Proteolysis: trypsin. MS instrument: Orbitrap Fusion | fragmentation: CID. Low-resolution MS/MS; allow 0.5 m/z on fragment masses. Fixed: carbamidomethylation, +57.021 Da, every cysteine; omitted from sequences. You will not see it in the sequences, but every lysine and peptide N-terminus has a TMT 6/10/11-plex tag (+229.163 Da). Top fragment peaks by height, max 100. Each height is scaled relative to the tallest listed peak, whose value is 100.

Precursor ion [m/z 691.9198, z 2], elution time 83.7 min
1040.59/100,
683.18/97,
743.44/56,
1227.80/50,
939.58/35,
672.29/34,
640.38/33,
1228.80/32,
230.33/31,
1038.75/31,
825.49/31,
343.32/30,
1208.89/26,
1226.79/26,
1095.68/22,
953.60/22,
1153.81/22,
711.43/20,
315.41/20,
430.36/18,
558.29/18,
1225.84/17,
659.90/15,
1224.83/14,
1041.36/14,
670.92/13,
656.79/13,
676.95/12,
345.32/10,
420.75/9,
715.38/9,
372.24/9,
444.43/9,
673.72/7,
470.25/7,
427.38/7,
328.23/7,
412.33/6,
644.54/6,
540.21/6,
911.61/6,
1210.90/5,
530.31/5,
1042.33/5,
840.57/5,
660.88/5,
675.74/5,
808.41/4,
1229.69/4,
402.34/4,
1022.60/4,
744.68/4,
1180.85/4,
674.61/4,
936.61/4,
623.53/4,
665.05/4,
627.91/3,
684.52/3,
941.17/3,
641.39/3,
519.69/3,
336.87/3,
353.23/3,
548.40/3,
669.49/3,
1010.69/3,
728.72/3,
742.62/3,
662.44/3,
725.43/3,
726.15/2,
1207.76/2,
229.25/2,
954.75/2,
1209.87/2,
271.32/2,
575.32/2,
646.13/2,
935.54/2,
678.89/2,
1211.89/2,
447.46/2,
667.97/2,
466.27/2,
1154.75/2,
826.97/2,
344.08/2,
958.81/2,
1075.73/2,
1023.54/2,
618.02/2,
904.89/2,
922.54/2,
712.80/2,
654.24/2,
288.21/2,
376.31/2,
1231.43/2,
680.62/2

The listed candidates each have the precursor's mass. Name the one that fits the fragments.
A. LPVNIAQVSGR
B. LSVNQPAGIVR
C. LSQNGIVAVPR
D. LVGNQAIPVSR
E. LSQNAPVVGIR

It's E: LSQNAPVVGIR.

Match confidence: 0.99
What each peak is: 288.21 -> y2+ +IR | 345.32 -> y3+ +G | 444.43 -> y4+ +V | 640.38 -> y6+ +PV | 711.43 -> y7+ +A | 825.49 -> y8+ +N | 953.60 -> y9+ +Q | 1040.59 -> y10+ +S | 343.32 -> b1+ +L | 430.36 -> b2+ +S | 558.29 -> b3+ +Q | 672.29 -> b4+ +N | 743.44 -> b5+ +A | 840.57 -> b6+ +P | 939.58 -> b7+ +V | 1038.75 -> b8+ +V | 1095.68 -> b9+ +G | 1208.89 -> b10+ +I | 328.23 -> y3-NH3+ | 427.38 -> y4-NH3+ | 808.41 -> y8-NH3+ | 935.54 -> y9-H2O+ | 936.61 -> y9-NH3+ | 1022.60 -> y10-H2O+ | 412.33 -> b2-H2O+ | 725.43 -> b5-H2O+ | 922.54 -> b7-NH3+ | 315.41 -> a1+ | 402.34 -> a2+ | 530.31 -> a3+ | 911.61 -> a7+ | 1010.69 -> a8+ | 683.18 -> precursor-H2O++ | 641.39 -> y6+ 13C | 954.75 -> y9+ 13C | 1209.87 -> b10+ 13C